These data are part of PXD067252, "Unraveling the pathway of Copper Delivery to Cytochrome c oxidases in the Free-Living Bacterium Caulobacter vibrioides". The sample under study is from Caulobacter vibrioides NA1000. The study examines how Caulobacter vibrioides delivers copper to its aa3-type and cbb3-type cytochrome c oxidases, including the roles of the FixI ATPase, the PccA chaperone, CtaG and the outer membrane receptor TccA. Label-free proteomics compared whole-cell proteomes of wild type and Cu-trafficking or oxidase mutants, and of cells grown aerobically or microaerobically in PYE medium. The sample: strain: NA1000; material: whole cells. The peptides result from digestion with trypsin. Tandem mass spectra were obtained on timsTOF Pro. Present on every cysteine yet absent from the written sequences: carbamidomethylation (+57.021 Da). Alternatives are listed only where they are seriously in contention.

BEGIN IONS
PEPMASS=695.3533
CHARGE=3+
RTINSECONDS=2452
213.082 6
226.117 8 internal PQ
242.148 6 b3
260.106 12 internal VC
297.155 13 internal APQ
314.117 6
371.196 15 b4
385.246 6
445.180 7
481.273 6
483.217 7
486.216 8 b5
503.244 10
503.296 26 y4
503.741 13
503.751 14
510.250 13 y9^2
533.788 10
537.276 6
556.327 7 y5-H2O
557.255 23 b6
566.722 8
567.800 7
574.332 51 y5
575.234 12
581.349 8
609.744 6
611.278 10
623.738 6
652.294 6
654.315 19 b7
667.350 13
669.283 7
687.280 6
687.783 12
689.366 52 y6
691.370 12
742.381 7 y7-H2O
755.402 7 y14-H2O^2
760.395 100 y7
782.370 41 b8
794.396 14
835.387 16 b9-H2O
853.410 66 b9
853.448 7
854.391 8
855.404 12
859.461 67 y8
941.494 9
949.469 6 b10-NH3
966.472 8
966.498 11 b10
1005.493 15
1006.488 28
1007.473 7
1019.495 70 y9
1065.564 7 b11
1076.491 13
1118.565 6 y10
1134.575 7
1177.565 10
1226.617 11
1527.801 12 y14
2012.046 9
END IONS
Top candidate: LAGEDAPQALVCVADATNLR (almost certain)
Elemental formula: C87H146N26O31S | Precursor error: +0.6 ppm | Bonds covered: 14 of 19 | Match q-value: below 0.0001 | Organism: Caulobacter vibrioides